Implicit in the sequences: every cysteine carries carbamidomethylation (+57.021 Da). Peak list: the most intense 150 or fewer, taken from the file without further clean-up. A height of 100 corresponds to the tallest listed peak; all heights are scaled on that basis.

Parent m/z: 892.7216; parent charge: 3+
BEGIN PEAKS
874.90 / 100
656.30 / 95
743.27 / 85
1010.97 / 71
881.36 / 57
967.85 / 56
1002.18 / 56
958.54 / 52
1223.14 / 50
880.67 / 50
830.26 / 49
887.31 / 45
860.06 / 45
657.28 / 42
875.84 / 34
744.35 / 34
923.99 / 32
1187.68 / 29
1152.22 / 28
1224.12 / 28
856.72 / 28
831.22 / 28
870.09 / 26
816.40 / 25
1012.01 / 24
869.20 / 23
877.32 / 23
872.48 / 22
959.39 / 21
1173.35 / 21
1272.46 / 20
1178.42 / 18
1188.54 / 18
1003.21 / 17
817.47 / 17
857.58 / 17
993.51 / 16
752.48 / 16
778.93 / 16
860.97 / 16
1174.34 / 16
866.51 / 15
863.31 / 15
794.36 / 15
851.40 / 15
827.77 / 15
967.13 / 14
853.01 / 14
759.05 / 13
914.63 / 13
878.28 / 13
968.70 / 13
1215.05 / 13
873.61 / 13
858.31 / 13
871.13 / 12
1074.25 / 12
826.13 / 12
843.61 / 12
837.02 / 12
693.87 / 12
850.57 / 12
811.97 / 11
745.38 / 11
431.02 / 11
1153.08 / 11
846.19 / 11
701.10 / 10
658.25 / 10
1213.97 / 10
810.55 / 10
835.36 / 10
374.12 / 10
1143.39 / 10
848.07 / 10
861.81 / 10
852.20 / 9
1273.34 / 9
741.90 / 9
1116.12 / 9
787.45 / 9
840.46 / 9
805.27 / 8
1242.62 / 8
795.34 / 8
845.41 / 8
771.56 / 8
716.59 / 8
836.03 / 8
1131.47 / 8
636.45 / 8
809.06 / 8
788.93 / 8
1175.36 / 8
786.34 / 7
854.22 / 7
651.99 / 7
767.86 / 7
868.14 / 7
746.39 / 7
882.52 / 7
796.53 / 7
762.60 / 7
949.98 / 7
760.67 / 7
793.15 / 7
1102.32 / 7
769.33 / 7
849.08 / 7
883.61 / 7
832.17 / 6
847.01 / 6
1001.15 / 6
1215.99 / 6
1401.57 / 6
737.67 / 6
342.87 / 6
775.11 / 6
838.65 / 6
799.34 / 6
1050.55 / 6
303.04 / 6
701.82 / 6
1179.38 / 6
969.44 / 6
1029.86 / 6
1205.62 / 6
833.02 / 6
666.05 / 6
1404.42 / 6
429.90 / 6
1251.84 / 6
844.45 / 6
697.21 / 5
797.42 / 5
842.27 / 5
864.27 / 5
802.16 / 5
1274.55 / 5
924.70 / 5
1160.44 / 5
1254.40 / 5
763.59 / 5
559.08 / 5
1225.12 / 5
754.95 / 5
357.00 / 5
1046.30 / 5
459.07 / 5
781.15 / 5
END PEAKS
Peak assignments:
303.04	y3+
374.12	y4+
656.30	y7+
657.28	y7+ isotope
743.27	y8+
744.35	y8+ isotope
752.48	y16++
816.40	b15++
830.26	y9+
831.22	y9+ isotope
860.06	b16++
887.31	y10+
923.99	b18++
958.54	y11+ or b19-H2O++
967.85	b19++
1010.97	b20++
1074.25	b10+
1160.44	y13+
1173.35	b11+
1174.34	b11+ isotope
1223.14	b25++
1242.62	b26-H2O++
1272.46	b12+
1273.34	b12+ isotope
1401.57	b13+
1404.42	y15+
Call: N[Deamidated]GEDAEEKEAVVEDDSAGSSPNAAAGR (prob. 30%)

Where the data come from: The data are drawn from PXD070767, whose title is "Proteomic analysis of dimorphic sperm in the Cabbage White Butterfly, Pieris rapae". In terms of species, the sample is from Pieris rapae rapae. Experimental condition: health: wild-caught adult male. Protease used: trypsin. Spectra were recorded on Orbitrap Fusion Lumos using CID fragmentation. Low-resolution MS/MS; allow 0.5 m/z on fragment masses.